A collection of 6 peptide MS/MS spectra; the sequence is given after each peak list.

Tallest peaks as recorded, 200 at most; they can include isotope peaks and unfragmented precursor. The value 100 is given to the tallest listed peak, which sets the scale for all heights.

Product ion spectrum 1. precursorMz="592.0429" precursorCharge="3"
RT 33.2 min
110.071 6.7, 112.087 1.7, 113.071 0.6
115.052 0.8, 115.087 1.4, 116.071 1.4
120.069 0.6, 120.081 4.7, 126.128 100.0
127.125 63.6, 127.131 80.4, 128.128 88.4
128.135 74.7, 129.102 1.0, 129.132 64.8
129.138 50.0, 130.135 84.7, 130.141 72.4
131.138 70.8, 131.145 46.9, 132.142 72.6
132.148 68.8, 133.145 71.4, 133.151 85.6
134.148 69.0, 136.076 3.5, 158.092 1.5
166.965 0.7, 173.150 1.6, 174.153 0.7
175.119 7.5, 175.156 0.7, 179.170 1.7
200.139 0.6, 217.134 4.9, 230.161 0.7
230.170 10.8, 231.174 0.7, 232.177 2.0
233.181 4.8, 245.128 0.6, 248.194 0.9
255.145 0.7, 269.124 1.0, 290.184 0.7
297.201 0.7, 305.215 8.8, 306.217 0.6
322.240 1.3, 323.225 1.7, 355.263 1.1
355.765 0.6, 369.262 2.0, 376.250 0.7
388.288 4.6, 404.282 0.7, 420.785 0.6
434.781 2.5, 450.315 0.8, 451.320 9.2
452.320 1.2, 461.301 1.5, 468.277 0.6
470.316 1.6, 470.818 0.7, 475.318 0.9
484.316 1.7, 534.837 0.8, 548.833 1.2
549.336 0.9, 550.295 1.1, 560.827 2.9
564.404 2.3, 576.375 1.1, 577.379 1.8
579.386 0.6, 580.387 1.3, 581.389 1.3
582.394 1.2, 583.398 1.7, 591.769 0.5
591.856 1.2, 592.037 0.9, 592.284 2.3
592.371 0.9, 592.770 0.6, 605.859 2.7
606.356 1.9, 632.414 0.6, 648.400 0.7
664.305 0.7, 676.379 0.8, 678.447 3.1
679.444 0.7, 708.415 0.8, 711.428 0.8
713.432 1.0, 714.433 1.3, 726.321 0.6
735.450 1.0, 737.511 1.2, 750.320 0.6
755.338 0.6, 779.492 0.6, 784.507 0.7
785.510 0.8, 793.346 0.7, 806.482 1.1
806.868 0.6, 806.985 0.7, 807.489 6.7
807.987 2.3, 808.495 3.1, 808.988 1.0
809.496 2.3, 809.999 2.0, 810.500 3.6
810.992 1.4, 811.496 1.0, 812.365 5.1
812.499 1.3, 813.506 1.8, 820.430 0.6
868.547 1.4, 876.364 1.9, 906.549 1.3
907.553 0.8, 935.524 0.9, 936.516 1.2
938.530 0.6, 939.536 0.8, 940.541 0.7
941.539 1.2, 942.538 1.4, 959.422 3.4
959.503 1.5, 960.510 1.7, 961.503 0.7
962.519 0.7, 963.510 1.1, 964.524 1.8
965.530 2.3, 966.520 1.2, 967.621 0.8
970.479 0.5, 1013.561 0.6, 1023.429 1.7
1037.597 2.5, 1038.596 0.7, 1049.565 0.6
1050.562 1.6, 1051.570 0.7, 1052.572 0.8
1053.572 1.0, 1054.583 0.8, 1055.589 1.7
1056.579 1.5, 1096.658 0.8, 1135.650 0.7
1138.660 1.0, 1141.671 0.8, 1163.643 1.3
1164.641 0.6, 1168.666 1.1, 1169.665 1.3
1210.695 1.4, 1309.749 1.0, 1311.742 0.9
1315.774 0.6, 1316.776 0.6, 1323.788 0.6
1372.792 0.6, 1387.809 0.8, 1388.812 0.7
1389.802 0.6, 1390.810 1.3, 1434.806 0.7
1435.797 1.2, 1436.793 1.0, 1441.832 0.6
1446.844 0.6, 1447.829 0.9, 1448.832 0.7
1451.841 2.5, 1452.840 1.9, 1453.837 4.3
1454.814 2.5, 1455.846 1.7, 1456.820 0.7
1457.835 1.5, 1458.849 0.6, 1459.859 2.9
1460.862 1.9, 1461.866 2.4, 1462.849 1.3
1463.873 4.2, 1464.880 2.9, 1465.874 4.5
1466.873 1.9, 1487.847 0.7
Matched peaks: tag reporter at 126.128; tag reporter at 128.128; tag reporter at 133.151; tag reporter at 130.135; tag reporter at 127.131; tag reporter at 128.135; tag reporter at 132.142; tag reporter at 130.141; tag reporter at 133.145; tag reporter at 131.138; tag reporter at 134.148; tag reporter at 132.148; tag reporter at 129.132; tag reporter at 127.125; tag reporter at 129.138; tag reporter at 131.145; y1 at 451.320; cleaved tag at 305.215; y4 at 807.489; y4 iso1 at 808.495; y3 at 678.447; b5^2 at 605.859; y6 at 1037.597; b2^2 at 434.781; y4 iso2 at 809.496; y2 at 564.404; b1^2 at 369.262; b5^2 iso1 at 606.356; b3^2 at 484.316; b2 at 868.547; b5 at 1210.695; y5 at 906.549; y1 iso1 at 452.320; b1 at 737.511; b4^2 at 548.833; b3-18^2 at 475.318; p^3 iso1 at 592.371; p^3 at 592.037; b4^2 iso1 at 549.336; b3 at 967.621; y5 iso1 at 907.553; b4 at 1096.658; y6 iso1 at 1038.596; b6 at 1323.788; cleaved tag iso1 at 306.217
Interpretation: (+304.21)-K(+304.21)MVENIK(+304.21)
Probability: 0.95
Alternative assignments: (+304.21)-K(+304.21)MVENLK(+304.21), probability 0.05
The I/L forms fit the peaks equally well.
Modified residues: a TMTpro tag on the N-terminus, a TMTpro tag on K1 and a TMTpro tag on K7
Explained intensity: 84%

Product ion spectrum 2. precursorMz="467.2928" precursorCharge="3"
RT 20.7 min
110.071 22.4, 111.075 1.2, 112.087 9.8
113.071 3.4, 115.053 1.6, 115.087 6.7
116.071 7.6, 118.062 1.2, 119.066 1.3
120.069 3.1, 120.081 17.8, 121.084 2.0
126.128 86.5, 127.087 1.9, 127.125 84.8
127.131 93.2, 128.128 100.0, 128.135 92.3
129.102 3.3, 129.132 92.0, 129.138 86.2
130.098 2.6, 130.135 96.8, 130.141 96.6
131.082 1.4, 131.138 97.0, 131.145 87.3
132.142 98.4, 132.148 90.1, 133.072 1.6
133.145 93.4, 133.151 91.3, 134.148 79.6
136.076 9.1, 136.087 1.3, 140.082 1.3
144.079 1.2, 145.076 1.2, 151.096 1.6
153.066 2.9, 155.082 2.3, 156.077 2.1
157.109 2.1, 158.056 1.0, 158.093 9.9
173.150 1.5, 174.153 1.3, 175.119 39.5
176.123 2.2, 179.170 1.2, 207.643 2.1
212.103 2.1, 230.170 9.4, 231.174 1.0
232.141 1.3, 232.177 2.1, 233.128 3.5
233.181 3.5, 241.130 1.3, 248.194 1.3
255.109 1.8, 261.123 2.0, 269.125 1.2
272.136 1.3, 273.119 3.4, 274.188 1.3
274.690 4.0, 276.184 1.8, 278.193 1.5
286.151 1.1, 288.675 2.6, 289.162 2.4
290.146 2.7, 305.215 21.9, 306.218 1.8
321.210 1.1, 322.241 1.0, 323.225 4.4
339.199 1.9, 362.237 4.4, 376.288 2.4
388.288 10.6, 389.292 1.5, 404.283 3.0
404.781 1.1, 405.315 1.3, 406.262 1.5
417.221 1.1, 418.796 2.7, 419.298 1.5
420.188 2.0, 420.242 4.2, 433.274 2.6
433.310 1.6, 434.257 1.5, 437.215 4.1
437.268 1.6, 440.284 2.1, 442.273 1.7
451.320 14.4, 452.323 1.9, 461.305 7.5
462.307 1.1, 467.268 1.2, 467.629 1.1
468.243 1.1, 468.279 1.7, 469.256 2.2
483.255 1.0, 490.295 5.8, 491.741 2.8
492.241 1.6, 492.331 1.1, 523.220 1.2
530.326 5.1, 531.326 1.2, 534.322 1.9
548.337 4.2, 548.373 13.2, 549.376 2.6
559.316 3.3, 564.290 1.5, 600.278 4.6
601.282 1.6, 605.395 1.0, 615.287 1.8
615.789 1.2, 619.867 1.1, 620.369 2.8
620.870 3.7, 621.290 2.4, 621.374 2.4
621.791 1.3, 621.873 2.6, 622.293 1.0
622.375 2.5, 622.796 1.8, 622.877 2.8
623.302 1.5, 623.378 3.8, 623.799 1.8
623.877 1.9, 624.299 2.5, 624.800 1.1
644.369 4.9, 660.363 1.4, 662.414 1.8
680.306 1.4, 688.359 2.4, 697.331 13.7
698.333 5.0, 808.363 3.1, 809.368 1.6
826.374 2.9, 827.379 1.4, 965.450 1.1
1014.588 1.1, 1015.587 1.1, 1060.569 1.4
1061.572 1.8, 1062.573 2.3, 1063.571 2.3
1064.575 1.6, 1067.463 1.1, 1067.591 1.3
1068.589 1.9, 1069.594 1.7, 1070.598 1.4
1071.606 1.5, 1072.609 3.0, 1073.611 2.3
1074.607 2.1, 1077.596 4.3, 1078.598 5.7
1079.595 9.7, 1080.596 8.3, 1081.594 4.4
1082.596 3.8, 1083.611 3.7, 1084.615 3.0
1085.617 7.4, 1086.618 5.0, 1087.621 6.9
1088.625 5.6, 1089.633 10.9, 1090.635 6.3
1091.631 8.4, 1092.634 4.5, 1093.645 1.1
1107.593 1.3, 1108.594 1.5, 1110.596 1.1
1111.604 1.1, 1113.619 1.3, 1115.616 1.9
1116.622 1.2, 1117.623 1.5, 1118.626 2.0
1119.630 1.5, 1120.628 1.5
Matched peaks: tag reporter at 128.128; tag reporter at 132.142; tag reporter at 131.138; tag reporter at 130.135; tag reporter at 130.141; tag reporter at 133.145; tag reporter at 127.131; tag reporter at 128.135; tag reporter at 129.132; tag reporter at 133.151; tag reporter at 132.148; tag reporter at 131.145; tag reporter at 126.128; tag reporter at 129.138; tag reporter at 127.125; tag reporter at 134.148; y1 at 175.119; cleaved tag at 305.215; immonium F at 120.081; y1-17 at 158.093; immonium R-17 at 112.087; b1 at 404.283; b2^2 at 418.796; y3 at 289.162; a1 at 376.288; y1 iso1 at 176.123; y1-18 at 157.109; immonium F iso1 at 121.084; cleaved tag iso1 at 306.218; b2^2 iso1 at 419.298; y5 at 564.290; y2 at 232.141; y3-17 at 272.136; y4 at 417.221; b3^2 at 492.331
Interpretation: (+304.21)-VK(+304.21)FQGGR
Probability: 0.85
Alternative assignments: another sequence or form, probability 0.15
Modified residues: a TMTpro tag on the N-terminus and a TMTpro tag on K2
Explained intensity: 76%
Taxon: Homo sapiens

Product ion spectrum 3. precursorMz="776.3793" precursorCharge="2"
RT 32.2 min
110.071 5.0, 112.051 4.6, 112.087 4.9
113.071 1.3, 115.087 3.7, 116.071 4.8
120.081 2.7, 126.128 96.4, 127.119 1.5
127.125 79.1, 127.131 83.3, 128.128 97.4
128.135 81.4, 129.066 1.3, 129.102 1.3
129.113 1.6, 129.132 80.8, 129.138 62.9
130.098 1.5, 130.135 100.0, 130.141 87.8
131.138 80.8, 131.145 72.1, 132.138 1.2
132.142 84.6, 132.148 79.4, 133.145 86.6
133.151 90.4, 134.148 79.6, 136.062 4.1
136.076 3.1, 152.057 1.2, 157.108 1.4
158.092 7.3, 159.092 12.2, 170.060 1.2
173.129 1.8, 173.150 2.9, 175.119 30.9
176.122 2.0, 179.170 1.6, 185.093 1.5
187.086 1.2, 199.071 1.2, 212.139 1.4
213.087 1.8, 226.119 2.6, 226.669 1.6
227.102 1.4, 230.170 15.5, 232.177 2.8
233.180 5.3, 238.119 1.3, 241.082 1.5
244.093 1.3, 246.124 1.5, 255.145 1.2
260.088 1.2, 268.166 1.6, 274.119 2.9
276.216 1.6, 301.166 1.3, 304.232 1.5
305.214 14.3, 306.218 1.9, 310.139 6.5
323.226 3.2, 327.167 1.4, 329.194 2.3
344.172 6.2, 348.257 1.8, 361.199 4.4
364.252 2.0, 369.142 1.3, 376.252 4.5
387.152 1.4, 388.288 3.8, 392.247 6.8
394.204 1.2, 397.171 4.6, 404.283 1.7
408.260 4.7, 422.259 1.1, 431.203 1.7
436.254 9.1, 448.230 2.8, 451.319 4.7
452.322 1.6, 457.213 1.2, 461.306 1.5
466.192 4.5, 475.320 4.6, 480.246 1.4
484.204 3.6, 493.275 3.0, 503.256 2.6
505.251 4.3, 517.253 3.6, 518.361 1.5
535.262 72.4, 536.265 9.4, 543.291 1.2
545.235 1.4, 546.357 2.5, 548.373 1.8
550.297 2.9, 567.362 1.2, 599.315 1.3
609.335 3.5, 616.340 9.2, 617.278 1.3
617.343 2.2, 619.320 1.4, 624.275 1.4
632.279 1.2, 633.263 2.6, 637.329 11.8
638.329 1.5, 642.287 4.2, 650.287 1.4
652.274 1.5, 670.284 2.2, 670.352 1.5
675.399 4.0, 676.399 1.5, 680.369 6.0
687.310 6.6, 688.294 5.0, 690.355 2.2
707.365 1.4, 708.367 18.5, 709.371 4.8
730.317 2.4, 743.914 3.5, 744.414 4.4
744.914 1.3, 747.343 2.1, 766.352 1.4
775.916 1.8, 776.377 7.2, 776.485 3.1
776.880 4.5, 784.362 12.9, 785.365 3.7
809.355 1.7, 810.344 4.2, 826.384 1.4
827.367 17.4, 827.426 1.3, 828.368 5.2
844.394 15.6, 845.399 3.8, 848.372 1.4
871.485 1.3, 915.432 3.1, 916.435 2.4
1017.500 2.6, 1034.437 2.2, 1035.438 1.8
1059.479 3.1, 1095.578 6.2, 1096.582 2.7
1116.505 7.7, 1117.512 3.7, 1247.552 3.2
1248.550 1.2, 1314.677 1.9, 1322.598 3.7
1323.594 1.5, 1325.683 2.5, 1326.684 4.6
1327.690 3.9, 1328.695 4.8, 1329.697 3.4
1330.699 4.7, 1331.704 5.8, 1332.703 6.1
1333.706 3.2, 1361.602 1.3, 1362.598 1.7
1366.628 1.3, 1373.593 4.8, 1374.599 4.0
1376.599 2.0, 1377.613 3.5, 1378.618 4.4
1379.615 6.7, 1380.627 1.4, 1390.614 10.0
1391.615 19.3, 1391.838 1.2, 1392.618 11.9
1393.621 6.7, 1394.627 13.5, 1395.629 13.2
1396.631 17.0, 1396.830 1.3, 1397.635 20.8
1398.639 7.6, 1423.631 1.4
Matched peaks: tag reporter at 130.135; tag reporter at 128.128; tag reporter at 126.128; tag reporter at 133.151; tag reporter at 130.141; tag reporter at 133.145; tag reporter at 132.142; tag reporter at 127.131; tag reporter at 128.135; tag reporter at 129.132; tag reporter at 131.138; tag reporter at 134.148; tag reporter at 132.148; tag reporter at 127.125; y4 at 535.262; tag reporter at 131.145; tag reporter at 129.138; y1 at 175.119; b5 at 708.367; y7-17 at 827.367; y7 at 844.394; cleaved tag at 305.214; immonium W at 159.092; b4 at 637.329; y4 iso1 at 536.265; b1 at 436.254; y11 at 1116.505; y1-17 at 158.092; p^2 at 776.377; int(PPD) at 310.139; y2-17 at 344.172; a5 at 680.369; y7-17 iso1 at 828.368; immonium R-17 at 112.087; b5 iso1 at 709.371; a1 at 408.260; int(PPDS) at 397.171; p^2 iso1 at 776.880; y2 at 361.199; y7 iso1 at 845.399; y11 iso1 at 1117.512; int(PPDSS) at 484.204; y4-18 at 517.253; a4 at 609.335; y10 at 1059.479; y8 at 915.432; b2 at 493.275; b3 at 550.297; int(SW) at 274.119; y3 at 448.230; b8 at 1017.500; y5-17 at 633.263; y8 iso1 at 916.435; y6-17 at 730.317; b5-18 at 690.355; int(PPDSSW) at 670.284; y6 at 747.343; y1 iso1 at 176.122; cleaved tag iso1 at 306.218; int(PD) at 213.087; y3-17 at 431.203; immonium R at 129.113; int(PD-28) at 185.093; int(SW-28) at 246.124; b4 iso1 at 638.329; tag reporter at 127.119; int(PDSS) at 387.152; y1-18 at 157.108; b4-18 at 619.320; y7-18 at 826.384; y5 at 650.287; y5-18 at 632.279; tag reporter at 132.138
Interpretation: (+304.21)-MGGSAPPDSSWR
Probability: 0.99
Modified residues: a TMTpro tag on the N-terminus
Explained intensity: 79%

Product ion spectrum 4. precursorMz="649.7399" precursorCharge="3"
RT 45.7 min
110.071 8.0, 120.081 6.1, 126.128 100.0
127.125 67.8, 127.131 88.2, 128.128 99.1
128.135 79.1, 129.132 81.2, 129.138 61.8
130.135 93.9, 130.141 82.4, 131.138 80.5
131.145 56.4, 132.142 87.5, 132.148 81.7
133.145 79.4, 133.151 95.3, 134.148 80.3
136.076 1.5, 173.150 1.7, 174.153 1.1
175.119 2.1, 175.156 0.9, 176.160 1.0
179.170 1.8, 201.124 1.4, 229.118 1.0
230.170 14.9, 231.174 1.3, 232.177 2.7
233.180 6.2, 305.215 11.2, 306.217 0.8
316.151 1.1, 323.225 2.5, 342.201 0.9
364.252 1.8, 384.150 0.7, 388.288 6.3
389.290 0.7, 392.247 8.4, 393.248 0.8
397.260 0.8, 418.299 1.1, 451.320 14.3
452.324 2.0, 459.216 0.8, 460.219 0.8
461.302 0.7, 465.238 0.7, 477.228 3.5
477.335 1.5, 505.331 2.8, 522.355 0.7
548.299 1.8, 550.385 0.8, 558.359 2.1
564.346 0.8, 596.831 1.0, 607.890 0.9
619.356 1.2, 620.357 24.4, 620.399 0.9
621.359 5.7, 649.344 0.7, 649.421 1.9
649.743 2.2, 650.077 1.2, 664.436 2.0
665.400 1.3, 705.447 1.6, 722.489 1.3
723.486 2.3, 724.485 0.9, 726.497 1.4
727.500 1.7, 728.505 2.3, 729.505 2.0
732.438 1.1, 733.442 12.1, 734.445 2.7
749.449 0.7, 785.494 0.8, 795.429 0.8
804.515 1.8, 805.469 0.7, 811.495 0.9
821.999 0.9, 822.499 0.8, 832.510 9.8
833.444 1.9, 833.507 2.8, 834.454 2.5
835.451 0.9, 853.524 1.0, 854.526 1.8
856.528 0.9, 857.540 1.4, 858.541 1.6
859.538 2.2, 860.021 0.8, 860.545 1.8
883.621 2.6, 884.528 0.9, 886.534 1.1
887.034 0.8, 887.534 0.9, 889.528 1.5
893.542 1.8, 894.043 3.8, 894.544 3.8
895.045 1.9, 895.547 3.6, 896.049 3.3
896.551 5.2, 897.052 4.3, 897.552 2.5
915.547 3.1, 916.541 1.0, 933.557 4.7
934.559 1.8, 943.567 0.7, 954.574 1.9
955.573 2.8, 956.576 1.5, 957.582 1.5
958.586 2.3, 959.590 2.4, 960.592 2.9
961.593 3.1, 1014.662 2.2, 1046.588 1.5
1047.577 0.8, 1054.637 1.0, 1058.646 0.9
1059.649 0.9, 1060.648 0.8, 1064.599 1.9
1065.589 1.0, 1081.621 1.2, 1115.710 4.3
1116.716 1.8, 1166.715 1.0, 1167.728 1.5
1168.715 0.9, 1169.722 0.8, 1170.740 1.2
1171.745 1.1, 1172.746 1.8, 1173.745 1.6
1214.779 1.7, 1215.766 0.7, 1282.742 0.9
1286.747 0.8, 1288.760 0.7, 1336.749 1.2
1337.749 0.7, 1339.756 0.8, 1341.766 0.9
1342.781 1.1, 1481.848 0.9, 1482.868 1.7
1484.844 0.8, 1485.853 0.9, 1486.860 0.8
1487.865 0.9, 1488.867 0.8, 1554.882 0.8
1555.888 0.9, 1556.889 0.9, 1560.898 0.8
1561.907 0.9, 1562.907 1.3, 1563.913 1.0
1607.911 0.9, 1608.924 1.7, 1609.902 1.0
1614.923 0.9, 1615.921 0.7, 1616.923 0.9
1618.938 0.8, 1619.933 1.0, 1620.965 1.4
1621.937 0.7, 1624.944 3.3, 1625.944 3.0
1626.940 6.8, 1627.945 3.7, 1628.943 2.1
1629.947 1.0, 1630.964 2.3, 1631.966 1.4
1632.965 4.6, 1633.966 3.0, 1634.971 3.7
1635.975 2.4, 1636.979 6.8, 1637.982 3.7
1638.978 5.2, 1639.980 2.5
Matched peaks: tag reporter at 126.128; tag reporter at 128.128; tag reporter at 133.151; tag reporter at 130.135; tag reporter at 127.131; tag reporter at 132.142; tag reporter at 130.141; tag reporter at 132.148; tag reporter at 129.132; tag reporter at 131.138; tag reporter at 134.148; tag reporter at 133.145; tag reporter at 128.135; tag reporter at 127.125; tag reporter at 129.138; tag reporter at 131.145; b3 at 620.357; y1 at 451.320; b4 at 733.442; cleaved tag at 305.215; b5 at 832.510; b1 at 392.247; b3 iso1 at 621.359; b6 at 933.557; y4 at 1115.710; b6-18 at 915.547; b2 at 505.331; b5 iso1 at 833.507; b4 iso1 at 734.445; y2 at 883.621; y3 at 1014.662; p^3 at 649.743; y4^2 at 558.359; y6^2 at 664.436; y1 iso1 at 452.324; b7 at 1064.599; b6 iso1 at 934.559; a1 at 364.252; a5 at 804.515; y4 iso1 at 1116.716; y5 at 1214.779; a4 at 705.447; a2 at 477.335; b7-18 at 1046.588; int(TMK(+304.21)) at 665.400; p^3 iso1 at 650.077; int(LDL) at 342.201; y5^2 at 607.890; b1 iso1 at 393.248; cleaved tag iso1 at 306.217
Interpretation: (+304.21)-SLDLVTMK(+304.21)K(+304.21)
Probability: 0.99
Modified residues: a TMTpro tag on the N-terminus, a TMTpro tag on K8 and a TMTpro tag on K9
Explained intensity: 84%

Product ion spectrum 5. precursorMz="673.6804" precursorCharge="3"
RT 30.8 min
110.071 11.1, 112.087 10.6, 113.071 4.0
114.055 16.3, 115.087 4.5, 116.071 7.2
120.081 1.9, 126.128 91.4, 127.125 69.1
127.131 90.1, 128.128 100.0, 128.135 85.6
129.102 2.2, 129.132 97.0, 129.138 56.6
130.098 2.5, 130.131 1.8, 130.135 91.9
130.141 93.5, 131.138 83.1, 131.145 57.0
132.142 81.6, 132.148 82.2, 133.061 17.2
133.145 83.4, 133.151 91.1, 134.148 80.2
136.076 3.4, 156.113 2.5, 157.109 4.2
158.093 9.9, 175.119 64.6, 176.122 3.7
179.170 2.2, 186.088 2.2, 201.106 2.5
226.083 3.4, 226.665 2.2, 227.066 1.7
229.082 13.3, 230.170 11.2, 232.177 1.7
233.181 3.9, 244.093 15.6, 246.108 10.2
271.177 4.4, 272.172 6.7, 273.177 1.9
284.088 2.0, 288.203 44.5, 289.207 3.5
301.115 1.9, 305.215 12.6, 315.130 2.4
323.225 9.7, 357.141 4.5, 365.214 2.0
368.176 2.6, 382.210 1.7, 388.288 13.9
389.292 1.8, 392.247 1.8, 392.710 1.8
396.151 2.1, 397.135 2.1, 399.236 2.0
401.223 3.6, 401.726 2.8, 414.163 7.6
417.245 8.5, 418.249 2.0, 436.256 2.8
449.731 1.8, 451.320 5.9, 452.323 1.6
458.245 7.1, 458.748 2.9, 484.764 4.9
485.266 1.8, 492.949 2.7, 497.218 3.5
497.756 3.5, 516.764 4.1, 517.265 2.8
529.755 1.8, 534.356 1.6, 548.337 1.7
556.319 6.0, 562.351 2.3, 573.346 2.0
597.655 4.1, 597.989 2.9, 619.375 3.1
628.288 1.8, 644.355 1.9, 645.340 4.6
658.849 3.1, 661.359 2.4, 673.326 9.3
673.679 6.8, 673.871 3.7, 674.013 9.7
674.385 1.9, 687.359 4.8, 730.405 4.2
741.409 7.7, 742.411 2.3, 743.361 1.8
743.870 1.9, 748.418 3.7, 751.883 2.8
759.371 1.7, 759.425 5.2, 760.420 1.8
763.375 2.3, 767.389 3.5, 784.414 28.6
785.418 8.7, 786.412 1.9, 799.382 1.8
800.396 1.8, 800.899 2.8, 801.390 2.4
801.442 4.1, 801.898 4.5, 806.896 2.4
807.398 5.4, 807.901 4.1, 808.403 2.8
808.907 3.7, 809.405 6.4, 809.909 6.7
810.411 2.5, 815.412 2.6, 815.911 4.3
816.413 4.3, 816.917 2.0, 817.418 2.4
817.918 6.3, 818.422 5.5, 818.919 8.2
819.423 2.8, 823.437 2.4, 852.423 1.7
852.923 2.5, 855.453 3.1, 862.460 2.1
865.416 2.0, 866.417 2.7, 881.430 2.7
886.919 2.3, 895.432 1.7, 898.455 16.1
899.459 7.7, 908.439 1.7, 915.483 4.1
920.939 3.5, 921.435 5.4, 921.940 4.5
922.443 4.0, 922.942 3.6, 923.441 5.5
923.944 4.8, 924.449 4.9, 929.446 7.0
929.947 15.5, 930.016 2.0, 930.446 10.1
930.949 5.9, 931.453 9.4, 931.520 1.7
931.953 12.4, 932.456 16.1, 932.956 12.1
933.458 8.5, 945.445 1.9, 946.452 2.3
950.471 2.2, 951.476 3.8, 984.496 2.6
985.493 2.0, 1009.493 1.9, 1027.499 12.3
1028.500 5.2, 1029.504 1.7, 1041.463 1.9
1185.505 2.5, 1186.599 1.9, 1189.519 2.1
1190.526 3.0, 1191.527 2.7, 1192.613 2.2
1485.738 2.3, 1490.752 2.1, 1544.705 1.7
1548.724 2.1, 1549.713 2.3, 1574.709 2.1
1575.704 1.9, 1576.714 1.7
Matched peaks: tag reporter at 128.128; tag reporter at 129.132; tag reporter at 130.141; tag reporter at 130.135; tag reporter at 126.128; tag reporter at 133.151; tag reporter at 127.131; tag reporter at 128.135; tag reporter at 133.145; tag reporter at 131.138; tag reporter at 132.148; tag reporter at 132.142; tag reporter at 134.148; tag reporter at 127.125; y1 at 175.119; tag reporter at 131.145; tag reporter at 129.138; y2 at 288.203; y6-17 at 784.414; b1 at 114.055; y7-17 at 898.455; int(DQ) at 244.093; b2 at 229.082; cleaved tag at 305.215; y8-17 at 1027.499; immonium R-17 at 112.087; y1-17 at 158.093; p^3 iso1 at 674.013; y6-17 iso1 at 785.418; y3 at 417.245; y7-17 iso1 at 899.459; b4 at 414.163; y7^2 at 458.245; p^3 at 673.679; y4-17 at 556.319; y8-17 iso1 at 1028.500; y5-17 at 687.359; b11^2 at 801.898; b3 at 357.141; y2-17 at 271.177; y9-17^2 at 730.405; y1-18 at 157.109; y7 at 915.483; y6 at 801.442; y12^3 at 597.655; int(GEK(+304.21)E) at 748.418; y1 iso1 at 176.122; y6^2 at 401.223; y2 iso1 at 289.207; int(GEK(+304.21)) at 619.375; y7^2 iso1 at 458.748; y12^3 iso1 at 597.989; y6^2 iso1 at 401.726; b12^2 at 866.417; y11-17^2 at 823.437; int(QGE) at 315.130; int(EK(+304.21)) at 562.351; int(QG) at 186.088; b4-17 at 397.135; b4-18 at 396.151; y4 at 573.346; y3 iso1 at 418.249; y3-18 at 399.236; int(DQG) at 301.115; y7-17^2 at 449.731; y6-17^2 at 392.710; tag reporter at 130.131; y8-17 iso2 at 1029.504; int(EK(+304.21)-28) at 534.356
Interpretation: (+42.01)-ADQGEK(+304.21)ENPMRELR
Probability: 0.99
Modified residues: acetylation on the N-terminus and a TMTpro tag on K6
Explained intensity: 77%
Taxon: Homo sapiens

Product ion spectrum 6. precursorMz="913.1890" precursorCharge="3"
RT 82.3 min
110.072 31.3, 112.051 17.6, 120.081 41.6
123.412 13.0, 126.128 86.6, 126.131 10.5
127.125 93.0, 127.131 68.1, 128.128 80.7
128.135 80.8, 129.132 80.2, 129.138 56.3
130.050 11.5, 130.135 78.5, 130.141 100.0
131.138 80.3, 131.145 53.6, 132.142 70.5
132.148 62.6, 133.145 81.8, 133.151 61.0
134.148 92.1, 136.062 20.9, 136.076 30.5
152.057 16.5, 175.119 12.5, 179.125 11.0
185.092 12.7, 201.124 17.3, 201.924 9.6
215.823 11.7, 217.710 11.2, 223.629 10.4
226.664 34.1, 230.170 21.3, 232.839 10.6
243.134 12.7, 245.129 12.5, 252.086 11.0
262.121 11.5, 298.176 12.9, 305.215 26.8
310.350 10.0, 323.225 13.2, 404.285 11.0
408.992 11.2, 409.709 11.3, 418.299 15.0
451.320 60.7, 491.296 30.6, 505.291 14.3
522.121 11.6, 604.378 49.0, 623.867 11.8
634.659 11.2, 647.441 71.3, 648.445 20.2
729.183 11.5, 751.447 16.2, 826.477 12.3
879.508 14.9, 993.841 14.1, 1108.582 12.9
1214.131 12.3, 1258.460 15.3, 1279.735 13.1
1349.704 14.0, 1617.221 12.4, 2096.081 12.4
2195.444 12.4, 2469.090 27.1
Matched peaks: tag reporter at 130.141; tag reporter at 127.125; tag reporter at 134.148; tag reporter at 126.128; tag reporter at 133.145; tag reporter at 128.135; tag reporter at 128.128; tag reporter at 131.138; tag reporter at 129.132; tag reporter at 130.135; y3 at 647.441; tag reporter at 132.142; tag reporter at 127.131; tag reporter at 132.148; tag reporter at 133.151; y1 at 451.320; tag reporter at 129.138; tag reporter at 131.145; b2 at 604.378; immonium F at 120.081; b1 at 491.296; cleaved tag at 305.215; y3 iso1 at 648.445; b3 at 751.447; b4 at 879.508; b6 at 1108.582; int(PSL) at 298.176; tag reporter at 126.131
Interpretation: (+304.21)-WIFQDNLQPFTPSLVPVK(+304.21)
Probability: 0.90
Modified residues: a TMTpro tag on the N-terminus and a TMTpro tag on K18
Explained intensity: 72%
Taxon: Homo sapiens

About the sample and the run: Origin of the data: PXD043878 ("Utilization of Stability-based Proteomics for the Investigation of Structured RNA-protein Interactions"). Sample species: Homo sapiens. Conditions of this sample: strain: LNCaP; material: nuclear lysate. Proteins were proteolysed with trypsin. The fragmentation method was HCD, and the measurements were made on Orbitrap Exploris 480.